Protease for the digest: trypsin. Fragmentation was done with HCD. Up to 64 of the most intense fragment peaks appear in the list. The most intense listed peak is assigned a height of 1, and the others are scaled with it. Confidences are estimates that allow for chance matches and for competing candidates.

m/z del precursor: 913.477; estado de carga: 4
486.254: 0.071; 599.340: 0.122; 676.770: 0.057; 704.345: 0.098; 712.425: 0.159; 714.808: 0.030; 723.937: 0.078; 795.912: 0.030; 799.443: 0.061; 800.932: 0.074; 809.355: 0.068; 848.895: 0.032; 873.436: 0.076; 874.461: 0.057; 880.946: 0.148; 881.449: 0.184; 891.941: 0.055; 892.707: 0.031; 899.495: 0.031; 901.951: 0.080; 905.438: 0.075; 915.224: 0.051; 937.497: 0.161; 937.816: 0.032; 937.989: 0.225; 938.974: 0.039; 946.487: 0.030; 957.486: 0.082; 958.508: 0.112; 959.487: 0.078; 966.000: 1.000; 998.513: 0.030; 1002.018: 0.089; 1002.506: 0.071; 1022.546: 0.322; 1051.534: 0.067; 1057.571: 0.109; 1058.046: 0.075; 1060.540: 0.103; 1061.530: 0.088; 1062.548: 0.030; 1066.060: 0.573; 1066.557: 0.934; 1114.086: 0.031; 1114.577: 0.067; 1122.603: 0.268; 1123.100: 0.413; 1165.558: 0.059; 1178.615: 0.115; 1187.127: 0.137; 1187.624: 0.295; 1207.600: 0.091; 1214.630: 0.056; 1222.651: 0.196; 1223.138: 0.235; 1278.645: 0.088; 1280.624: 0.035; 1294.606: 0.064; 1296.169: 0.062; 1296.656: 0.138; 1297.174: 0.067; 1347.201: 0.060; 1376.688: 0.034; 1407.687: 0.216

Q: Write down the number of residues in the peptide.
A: Length: 31 residues.

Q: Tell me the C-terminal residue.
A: Residue: lysine (K).

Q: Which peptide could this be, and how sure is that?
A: {"LKEDILSC[+57.0215]TFAELSLGLC[+57.0215]QFIQEVRRPNGEK": "near certain"}

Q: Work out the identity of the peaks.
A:
- 800.932: y13++
- 880.946: y14++
- 937.497: y15++
- 966.000: y16++
- 1022.546: y17++
- 1066.060: y18++
- 1122.603: y19++
- 1187.127: y20++
- 1222.651: y21++
- 1296.169: y22++
- 486.254: b4
- 599.340: b5
- 712.425: b6
- 959.487: b8
- 1060.540: b9
- 1207.600: b10
- 1278.645: b11
- 1407.687: b12
- 704.345: b12++
- 957.486: y16-NH3++
- 1114.086: y19-NH3++
- 1178.615: y20-NH3++
- 881.449: y14++ M+1
- 1066.557: y18++ M+1
- 1114.577: y19-NH3++ M+1
- 1123.100: y19++ M+1
- 1187.624: y20++ M+1

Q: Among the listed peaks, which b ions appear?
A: b4, b5, b6, b8, b9, b10, b11 and b12.